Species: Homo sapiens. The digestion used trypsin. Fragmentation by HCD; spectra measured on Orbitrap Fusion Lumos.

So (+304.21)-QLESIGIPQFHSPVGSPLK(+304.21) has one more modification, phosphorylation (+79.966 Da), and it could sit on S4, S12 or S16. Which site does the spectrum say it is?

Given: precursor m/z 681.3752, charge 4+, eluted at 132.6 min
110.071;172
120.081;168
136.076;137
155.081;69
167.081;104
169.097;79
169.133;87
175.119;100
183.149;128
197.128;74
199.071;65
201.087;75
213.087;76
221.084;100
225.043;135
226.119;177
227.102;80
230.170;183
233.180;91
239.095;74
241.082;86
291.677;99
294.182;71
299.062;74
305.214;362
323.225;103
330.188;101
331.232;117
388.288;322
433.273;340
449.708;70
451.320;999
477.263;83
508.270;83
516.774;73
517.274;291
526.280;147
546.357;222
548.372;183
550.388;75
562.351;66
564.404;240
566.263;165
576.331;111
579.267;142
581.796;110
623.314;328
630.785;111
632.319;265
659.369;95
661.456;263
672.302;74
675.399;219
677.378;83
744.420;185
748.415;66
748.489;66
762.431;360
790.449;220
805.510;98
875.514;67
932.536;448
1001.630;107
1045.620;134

Ion(s) y_4 at 748.489, y_5 at 805.510 and y_7 at 1001.630: match for S12, no match for S16. The evidence from b_4 at 762.431 and b_7 at 1045.620 fits S12 and not S4. Answer: S12 ((+304.21)-QLESIGIPQFHS(+79.97)PVGSPLK(+304.21)).

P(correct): 0.99
Assigned peaks: immonium H (110.071), immonium F (120.081), PV-CO internal (169.133), PV internal (197.128), PQ internal (226.119), tag ion (305.214), y_3²⁺ (331.232), b_1 (433.273), y_1 (451.320), b_2 (546.357), y_2 (564.404), y_3 (661.456), b_3 (675.399), b_4-H2O (744.420), y_4 (748.489), b_4 (762.431), y_12-H3PO4²⁺ (790.449), y_5 (805.510), b_5 (875.514), b_6 (932.536), y_7 (1001.630), b_7 (1045.620)